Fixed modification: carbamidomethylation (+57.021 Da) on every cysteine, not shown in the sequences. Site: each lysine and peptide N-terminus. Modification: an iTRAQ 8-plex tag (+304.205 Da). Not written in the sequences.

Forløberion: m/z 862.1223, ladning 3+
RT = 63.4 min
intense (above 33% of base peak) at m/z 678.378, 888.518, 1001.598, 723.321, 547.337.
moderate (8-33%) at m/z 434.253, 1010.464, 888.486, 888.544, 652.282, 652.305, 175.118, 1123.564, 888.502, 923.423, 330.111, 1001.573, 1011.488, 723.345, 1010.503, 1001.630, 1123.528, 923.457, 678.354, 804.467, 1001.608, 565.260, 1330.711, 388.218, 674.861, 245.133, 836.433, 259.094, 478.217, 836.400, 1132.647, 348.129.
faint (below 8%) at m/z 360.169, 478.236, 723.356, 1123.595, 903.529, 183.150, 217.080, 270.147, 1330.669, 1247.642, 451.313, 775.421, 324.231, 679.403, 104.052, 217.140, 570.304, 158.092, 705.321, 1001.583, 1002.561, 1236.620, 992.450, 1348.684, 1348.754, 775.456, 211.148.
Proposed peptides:
#1 EIMPILMDTLISSLASSSSER - 99%
Modifications: only the fixed ones
Theoretical neutral mass: 2583.3442 Da
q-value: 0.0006
Order not fixed by the main ion series: D8-T9, S18-E20
Ion assignments: {"imm. M": 104.052, "y1-NH3+": 158.092, "y1+": 175.118, "internal-DT": 217.080, "internal-IM": 245.133, "b1+": 434.253, "y4+": 478.217, "b2+": 547.337, "y5+": 565.260, "y6+": 652.282, "b3+": 678.378, "y7-H2O+": 705.321, "y7+": 723.321, "b4+": 775.421, "y8+": 836.400, "b5+": 888.518, "y9+": 923.457, "y10-H2O+": 992.450, "b6+": 1001.598, "y10+": 1010.464, "y19-H2O++": 1010.503, "y11+": 1123.564, "b7+": 1132.647, "y12+": 1236.620, "b9-H2O+": 1330.711}

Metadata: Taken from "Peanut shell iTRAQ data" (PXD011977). The specimen is from Arachis hypogaea. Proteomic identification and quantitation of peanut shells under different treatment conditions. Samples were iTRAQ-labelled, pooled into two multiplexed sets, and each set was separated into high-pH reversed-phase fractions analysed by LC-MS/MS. Proteins were subjected to digestion with trypsin. These spectra were measured on TripleTOF 5600.